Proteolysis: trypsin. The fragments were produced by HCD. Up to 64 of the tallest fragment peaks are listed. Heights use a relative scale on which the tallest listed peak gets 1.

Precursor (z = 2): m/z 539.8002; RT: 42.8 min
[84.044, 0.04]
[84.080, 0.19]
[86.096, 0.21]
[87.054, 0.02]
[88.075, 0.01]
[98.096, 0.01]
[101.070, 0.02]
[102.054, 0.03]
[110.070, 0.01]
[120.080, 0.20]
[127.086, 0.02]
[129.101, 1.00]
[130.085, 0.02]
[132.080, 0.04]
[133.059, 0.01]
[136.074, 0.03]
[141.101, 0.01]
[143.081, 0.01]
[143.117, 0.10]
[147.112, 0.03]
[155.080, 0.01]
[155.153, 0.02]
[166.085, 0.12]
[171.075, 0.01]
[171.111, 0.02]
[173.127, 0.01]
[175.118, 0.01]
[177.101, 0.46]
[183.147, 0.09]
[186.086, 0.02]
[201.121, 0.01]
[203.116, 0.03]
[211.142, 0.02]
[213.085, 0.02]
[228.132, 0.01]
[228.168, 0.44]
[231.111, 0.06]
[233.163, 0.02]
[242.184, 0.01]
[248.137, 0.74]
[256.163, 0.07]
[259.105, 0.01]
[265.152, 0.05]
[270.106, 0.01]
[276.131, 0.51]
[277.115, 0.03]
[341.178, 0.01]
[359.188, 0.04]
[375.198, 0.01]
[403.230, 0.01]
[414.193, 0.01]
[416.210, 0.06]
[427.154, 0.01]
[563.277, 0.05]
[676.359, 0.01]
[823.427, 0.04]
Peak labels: y1 +K = 147.112, y3 +PD = 359.188, y4 +G = 416.210, y5 +F = 563.277, y6 +I = 676.359, y7 +F = 823.427, b2 +[Carbamidomethyl]-VV = 256.163, b3 +F = 403.230, y1-17 = 130.085, y3-18 = 341.178, a1 = 129.101, a2 = 228.168, GP-28 internal = 127.086, GP internal = 155.080, PD internal = 213.085, GPD internal = 270.106, Imm-K-17 = 84.080, Imm-L/I = 86.096, Imm-F = 120.080
Putative IDs:
#1 [Carbamidomethyl]-VVFIFGPDK 0.75
Neutral mass: 1077.586 Da